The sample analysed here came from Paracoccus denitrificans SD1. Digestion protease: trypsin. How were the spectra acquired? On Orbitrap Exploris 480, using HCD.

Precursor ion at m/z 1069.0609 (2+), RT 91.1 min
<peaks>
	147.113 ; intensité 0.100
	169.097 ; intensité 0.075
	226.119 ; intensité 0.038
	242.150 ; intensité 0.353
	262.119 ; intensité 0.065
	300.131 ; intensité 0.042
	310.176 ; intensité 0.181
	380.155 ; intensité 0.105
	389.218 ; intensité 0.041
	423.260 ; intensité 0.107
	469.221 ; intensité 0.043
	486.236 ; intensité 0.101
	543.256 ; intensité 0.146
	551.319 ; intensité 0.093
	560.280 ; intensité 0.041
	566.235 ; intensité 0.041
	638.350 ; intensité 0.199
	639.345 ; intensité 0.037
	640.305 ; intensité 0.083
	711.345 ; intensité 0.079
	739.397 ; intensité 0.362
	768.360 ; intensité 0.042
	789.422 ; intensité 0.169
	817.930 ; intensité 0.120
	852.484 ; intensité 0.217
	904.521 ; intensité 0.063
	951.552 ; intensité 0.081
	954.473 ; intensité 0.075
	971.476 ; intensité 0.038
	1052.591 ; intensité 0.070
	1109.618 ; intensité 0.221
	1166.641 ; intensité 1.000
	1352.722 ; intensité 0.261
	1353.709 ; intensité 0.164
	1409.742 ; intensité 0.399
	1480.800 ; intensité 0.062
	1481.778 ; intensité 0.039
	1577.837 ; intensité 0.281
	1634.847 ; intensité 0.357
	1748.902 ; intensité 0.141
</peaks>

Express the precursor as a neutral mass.
M = (m/z − 1.00728) × 2 = 2136.107 Da.

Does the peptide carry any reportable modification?
The answer is no.

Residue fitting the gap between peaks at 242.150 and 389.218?
The difference is 147.068, which corresponds to phenylalanine (F), residue mass 147.068.

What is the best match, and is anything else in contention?
GAIFNGPAGWGGTVITSQLYK (secure)

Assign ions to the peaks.
147.11 → y1
310.18 → y2
423.26 → y3
551.32 → y4
638.35 → y5
739.40 → y6
852.48 → y7
951.55 → y8
1052.59 → y9
1109.62 → y10
1166.64 → y11
1352.72 → y12
1409.74 → y13
1577.84 → y15
789.42 → y15^2
1634.85 → y16
817.93 → y16^2
1748.90 → y17
242.15 → b3
389.22 → b4
560.28 → b6
971.48 → b10
486.24 → b5-NH3
543.26 → b6-NH3
640.31 → b7-NH3
711.35 → b8-NH3
768.36 → b9-NH3
169.10 → int PA
226.12 → int GPA
262.12 → int FN
469.22 → int PAGWG

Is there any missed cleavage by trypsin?
Count: 0.

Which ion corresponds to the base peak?
Assignment for m/z 1166.641: y11, i.e. the last 11 residues (GGTVITSQLYK), charge 1+.

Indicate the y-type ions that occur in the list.
y1, y2, y3, y4, y5, y6, y7, y8, y9, y10, y11, y12, y13, y15, y16 and y17.